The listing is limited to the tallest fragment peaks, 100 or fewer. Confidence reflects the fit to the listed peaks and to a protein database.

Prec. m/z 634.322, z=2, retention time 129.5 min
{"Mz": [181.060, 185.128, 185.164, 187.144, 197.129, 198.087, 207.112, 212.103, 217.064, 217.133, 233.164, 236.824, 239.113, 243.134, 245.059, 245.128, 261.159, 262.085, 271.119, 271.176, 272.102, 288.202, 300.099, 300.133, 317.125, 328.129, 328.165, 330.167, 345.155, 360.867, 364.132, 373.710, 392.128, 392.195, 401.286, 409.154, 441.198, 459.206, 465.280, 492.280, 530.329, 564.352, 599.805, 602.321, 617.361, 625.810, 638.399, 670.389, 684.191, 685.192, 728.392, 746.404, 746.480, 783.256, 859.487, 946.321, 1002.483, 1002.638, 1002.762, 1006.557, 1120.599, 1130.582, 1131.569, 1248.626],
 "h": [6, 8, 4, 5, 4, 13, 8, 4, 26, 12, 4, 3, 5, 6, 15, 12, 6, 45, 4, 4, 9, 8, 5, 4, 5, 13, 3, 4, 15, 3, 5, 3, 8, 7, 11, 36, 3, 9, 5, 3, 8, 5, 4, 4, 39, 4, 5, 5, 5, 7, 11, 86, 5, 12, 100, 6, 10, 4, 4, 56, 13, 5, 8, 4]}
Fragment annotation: 198.087 = b2-CH4SO, 233.164 = int FI-CO, 243.134 = int IE, 245.059 = b2-NH3, 261.159 = int FI, 262.085 = b2, 271.176 = y2-NH3, 288.202 = y2, 330.167 = int IES, 345.155 = b3-CH4SO, 373.710 = y6++, 392.128 = b3-NH3, 401.286 = y3, 409.154 = b3, 459.206 = int IESE, 530.329 = y4, 602.321 = prec-CH4SO++, 617.361 = y5, 625.810 = prec-NH3++, 728.392 = y6-H2O, 746.404 = y6, 859.487 = y7, 1006.557 = y8, 1120.599 = y9
Best hit: M[+15.9949]NFIESELLR, 99%
Monoisotopic mass: 1266.6278 Da
Intensity explained: 67%
Cleavages seen: 8 of 9
Protein: Uncharacterized protein (CT2101, Q8KAQ5)
Protein positions: 1-10
Taxon: Chlorobaculum tepidum
Order taken from the database: L9-R10

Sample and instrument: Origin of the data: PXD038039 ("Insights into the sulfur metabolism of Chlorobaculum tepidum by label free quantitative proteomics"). This one is from Chlorobaculum tepidum TLS. Recorded for this sample: material: whole cell lysate; time: 40 hours post incubation. Protein cleavage by trypsin. Note that fragmentation was by HCD.